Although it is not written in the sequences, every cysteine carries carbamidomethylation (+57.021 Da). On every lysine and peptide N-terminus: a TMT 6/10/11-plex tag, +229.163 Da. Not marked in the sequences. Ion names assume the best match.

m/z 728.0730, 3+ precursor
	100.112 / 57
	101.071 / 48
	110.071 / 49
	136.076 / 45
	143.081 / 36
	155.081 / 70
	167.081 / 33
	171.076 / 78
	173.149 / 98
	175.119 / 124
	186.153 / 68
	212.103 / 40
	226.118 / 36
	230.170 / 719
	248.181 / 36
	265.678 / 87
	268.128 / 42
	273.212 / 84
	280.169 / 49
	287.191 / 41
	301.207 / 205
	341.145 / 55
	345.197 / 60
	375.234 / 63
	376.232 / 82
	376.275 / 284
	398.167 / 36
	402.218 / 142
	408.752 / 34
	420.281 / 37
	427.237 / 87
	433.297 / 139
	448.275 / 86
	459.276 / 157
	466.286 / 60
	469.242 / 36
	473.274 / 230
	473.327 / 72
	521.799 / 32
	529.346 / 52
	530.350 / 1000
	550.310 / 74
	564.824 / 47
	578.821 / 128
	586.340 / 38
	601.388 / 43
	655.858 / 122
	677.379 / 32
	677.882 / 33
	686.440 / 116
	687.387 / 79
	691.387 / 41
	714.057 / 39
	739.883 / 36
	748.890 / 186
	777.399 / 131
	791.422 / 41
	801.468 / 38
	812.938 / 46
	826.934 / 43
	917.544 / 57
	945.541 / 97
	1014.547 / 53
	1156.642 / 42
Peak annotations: {"376.275": "y1", "433.297": "y2", "530.350": "y3", "265.678": "y3(2+)", "686.440": "y5", "801.468": "y6", "287.191": "b1", "402.218": "b2", "408.752": "b4(2+)", "945.541": "b5", "473.274": "b5(2+)", "521.799": "b6(2+)", "550.310": "b7(2+)", "1156.642": "b8", "578.821": "b8(2+)", "655.858": "b10(2+)", "748.890": "b12(2+)", "777.399": "b13(2+)", "826.934": "b14(2+)", "739.883": "b12-H2O(2+)", "917.544": "a5", "155.081": "PG internal", "212.103": "PGG internal", "226.118": "PGA internal", "341.145": "GEPG internal", "398.167": "PGADG internal", "230.170": "intact tag"}
Peptide: GDKGEPGGPGADGVPGK - 99%
Modifications: only the fixed ones | Calculated mass: 2181.1998 Da | Cleavages seen: 14 of 16 | Source protein: Collagen alpha-1(III) chain (COL3A1, P02461) | Protein's organism: Homo sapiens

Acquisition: The sample comes from Homo sapiens. Sample details: run type: fraction series; material: corneal stroma tissue (surgical lenticule); clinical group: myopia; tmt channels: low myopia (3 pools) and high myopia (3 pools); fraction: fraction 5. Peptides were generated by digestion with trypsin. The instrument in this experiment was Q Exactive; ions were fragmented by HCD.